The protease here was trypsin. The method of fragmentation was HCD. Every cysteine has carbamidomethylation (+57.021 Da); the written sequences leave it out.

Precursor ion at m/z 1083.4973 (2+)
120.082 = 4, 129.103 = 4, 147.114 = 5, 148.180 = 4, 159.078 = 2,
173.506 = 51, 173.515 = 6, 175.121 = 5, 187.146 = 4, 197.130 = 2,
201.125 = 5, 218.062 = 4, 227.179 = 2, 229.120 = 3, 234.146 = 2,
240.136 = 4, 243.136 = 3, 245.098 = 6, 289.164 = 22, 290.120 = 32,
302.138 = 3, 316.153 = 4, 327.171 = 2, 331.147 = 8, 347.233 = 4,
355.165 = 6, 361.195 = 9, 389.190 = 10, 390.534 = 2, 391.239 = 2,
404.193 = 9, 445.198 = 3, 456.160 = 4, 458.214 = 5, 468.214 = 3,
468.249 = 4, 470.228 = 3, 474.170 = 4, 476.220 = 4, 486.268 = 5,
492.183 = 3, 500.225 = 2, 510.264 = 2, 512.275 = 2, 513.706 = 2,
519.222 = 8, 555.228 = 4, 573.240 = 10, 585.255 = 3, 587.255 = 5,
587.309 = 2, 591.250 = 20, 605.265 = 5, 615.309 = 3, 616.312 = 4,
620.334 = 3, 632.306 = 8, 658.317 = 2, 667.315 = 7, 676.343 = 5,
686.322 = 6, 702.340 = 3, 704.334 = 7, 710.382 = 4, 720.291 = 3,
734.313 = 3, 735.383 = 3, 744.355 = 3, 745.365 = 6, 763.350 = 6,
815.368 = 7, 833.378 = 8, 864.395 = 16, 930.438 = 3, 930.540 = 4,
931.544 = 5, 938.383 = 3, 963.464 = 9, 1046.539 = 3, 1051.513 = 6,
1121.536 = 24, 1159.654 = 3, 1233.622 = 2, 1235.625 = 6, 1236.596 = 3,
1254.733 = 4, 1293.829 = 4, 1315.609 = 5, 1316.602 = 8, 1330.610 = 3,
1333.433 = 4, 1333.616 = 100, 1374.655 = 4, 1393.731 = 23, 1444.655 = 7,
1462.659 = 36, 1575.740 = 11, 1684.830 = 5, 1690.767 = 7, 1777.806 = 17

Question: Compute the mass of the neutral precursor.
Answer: With 1.00728 as the proton mass, (m/z − 1.00728) × 2 = 2164.980 Da.

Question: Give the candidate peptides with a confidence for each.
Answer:
1. TGMVSDIEPDGTVTMLDDNR: confident, 99%

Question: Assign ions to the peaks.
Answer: y1 +R at 175.121 | y2 +N at 289.164 | y3 +D at 404.193 | y4 +D at 519.222 | y5 +L at 632.306 | y6 +M at 763.350 | y7 +T at 864.395 | y8 +V at 963.464 | y10 +GT at 1121.536 | y12 +PD at 1333.616 | y12²⁺ at 667.315 | y13 +E at 1462.659 | y14 +I at 1575.740 | y15 +D at 1690.767 | y16 +S at 1777.806 | b2 +TG at 159.078 | b3 +M at 290.120 | b4 +V at 389.190 | b5 +S at 476.220 | b6 +D at 591.250 | b7 +I at 704.334 | b8 +E at 833.378 | b9 +P at 930.438 | y12-H2O at 1315.609 | y12-NH3 at 1316.602 | y13-H2O at 1444.655 | b5-H2O at 458.214 | b6-H2O at 573.240 | b7-H2O at 686.322 | b8-H2O at 815.368 | a4 at 361.195 | a7 at 676.343 | TV internal at 201.125 | DI internal at 229.120 | IE internal at 243.136 | VSD internal at 302.138 | SDI internal at 316.153 | SDIE internal at 445.198 | PDGTV internal at 470.228

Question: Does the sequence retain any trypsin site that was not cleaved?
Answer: No missed cleavages.

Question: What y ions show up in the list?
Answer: y1, y2, y3, y4, y5, y6, y7, y8, y10, y12, y13, y14, y15 and y16.

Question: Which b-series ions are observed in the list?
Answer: b2, b3, b4, b5, b6, b7, b8 and b9.